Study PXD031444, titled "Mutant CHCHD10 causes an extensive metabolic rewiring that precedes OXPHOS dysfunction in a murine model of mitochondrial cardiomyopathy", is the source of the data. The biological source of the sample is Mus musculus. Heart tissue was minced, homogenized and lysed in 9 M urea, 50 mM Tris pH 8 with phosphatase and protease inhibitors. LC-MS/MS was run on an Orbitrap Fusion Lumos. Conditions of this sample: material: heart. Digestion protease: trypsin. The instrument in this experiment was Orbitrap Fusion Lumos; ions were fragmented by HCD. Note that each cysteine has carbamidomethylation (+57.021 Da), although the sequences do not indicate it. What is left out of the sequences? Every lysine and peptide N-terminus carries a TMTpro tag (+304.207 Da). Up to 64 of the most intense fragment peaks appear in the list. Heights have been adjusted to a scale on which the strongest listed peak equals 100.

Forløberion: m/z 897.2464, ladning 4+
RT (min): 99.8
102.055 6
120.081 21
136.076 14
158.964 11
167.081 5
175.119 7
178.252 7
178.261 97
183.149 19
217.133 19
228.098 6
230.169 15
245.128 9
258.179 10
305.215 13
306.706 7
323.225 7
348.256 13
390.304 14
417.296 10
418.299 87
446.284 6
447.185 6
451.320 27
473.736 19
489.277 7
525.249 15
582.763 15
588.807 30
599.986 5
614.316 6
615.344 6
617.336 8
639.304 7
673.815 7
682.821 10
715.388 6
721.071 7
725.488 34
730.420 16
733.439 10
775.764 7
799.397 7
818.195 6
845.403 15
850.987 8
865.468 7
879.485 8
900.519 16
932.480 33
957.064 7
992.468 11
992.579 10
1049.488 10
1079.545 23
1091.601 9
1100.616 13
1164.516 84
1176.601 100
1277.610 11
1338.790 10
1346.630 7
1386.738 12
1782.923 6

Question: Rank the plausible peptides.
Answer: LPPLPSLTSQPHQVLASEPIPFSDLQQVSR (very strong)

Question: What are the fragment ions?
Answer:
m/z 1176.601: y10
m/z 418.299: b1
m/z 725.488: b4
m/z 932.480: y8
m/z 588.807: y10++
m/z 1079.545: y9
m/z 120.081: imm. F
m/z 730.420: y6
m/z 900.519: b14++
m/z 390.304: a1
m/z 305.215: cleaved tag
m/z 1100.616: b18++
m/z 1386.738: y12
m/z 1338.790: b10
m/z 992.579: b16++
m/z 245.128: y2-NH3
m/z 617.336: y5
m/z 850.987: b13++
m/z 957.064: b15++
m/z 175.119: y1
m/z 489.277: y4
m/z 447.185: int. PFSD
m/z 614.316: int. PSLTSQ
m/z 102.055: imm. E

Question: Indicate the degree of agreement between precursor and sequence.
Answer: Calculated m/z 897.2455 implies an error of +1.1 ppm.

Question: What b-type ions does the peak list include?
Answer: b1, b4, b10, b13, b14, b15, b16 and b18.

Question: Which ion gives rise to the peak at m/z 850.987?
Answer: That peak, m/z 850.987, is b13++: the first 13 residues (LPPLPSLTSQPHQ), charge 2+.

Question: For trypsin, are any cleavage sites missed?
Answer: Zero missed sites.